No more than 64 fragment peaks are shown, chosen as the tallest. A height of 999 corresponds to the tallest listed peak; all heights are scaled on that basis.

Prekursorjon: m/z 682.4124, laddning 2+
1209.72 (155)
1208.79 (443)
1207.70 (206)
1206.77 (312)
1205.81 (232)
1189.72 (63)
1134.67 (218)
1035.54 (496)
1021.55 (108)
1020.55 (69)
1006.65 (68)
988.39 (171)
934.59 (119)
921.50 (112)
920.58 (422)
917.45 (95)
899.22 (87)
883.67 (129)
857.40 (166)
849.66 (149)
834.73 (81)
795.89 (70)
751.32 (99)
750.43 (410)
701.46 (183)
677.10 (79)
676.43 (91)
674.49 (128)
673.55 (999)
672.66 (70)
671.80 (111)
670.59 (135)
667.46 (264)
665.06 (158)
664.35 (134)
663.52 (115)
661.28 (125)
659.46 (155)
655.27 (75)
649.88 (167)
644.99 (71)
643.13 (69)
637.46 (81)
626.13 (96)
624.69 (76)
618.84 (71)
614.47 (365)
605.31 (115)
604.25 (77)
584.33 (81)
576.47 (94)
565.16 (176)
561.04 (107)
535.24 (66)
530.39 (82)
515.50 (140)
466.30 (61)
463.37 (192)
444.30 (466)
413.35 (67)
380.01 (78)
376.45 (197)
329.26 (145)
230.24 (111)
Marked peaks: prec-18^2 (673.55), y(8) (1035.54), b(2) (444.30), y(7) (920.58), y(5) (750.43), b(4) (614.47), y(1) (376.45), y(2) (463.37), b(5) (701.46), y(6) (849.66), b(1) (329.26), b(3) (515.50), b(7)-18 (883.67), y(4) (663.52), y(7) 13C (921.50), y(5) 13C (751.32), y(3) (576.47)
Peptide: [TMT6plex]-VDAVSSLSK[TMT6plex] (firm)
Mods: a TMT 6/10/11-plex tag on the N-terminus and a TMT 6/10/11-plex tag on K9 | Molecular formula: C54[13C]8H108N12[15N]2O19 | Monoisotopic mass: 1362.8124 Da | Bond coverage: 8 of 8 | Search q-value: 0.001 | Source protein: Reticulon-3 (RTN3, O95197) | Position in protein: 818-826 | Order not shown by the fragments: none

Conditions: In terms of species, the sample is from Homo sapiens. Digest: trypsin. Instrument: Orbitrap Fusion Lumos; fragmentation: CID. The fragment scans are low resolution (about ±0.5 m/z).